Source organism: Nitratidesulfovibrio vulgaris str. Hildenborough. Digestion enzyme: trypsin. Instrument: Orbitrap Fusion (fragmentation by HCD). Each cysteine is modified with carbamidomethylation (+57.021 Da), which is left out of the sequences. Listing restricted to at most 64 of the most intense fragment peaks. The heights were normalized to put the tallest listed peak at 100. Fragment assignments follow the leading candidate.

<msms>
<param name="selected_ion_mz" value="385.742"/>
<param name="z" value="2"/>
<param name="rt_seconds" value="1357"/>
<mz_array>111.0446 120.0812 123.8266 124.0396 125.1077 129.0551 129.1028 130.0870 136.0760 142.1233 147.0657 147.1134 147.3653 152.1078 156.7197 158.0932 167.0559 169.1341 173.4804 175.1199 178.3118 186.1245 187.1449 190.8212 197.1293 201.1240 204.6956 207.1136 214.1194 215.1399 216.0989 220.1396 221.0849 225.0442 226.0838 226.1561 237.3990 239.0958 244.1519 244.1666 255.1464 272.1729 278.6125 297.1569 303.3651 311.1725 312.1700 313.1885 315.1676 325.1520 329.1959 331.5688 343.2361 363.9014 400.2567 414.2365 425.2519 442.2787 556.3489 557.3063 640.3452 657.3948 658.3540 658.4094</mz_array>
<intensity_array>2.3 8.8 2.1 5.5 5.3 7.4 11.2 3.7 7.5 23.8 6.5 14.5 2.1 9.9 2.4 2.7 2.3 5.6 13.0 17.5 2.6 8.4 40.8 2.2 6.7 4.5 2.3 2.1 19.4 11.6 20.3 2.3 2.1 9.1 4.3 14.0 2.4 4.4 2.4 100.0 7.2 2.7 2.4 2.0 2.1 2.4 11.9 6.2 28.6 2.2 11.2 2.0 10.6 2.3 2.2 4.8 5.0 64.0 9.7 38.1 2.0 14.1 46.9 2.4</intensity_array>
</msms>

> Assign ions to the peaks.
y1: 147.1134
y2: 244.1666
y3: 343.2361
y5: 556.3489
y6: 657.3948
b2: 215.1399
y1-H2O: 129.1028
y1-NH3: 130.0870
y2-H2O: 226.1561
b2-H2O: 197.1293
b3-H2O: 311.1725
a2: 187.1449
internal TNV-H2O: 297.1569
internal NVV: 313.1885
internal TNV: 315.1676
internal TNVV: 414.2365

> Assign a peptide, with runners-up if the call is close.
{"LTNVVPK": "98%"}
Looks chimeric with: ITDIGPR (2+), giving y1 175.1199, y2 272.1729, y3 329.1959, y4 442.2787, y5 557.3063, y6 658.3540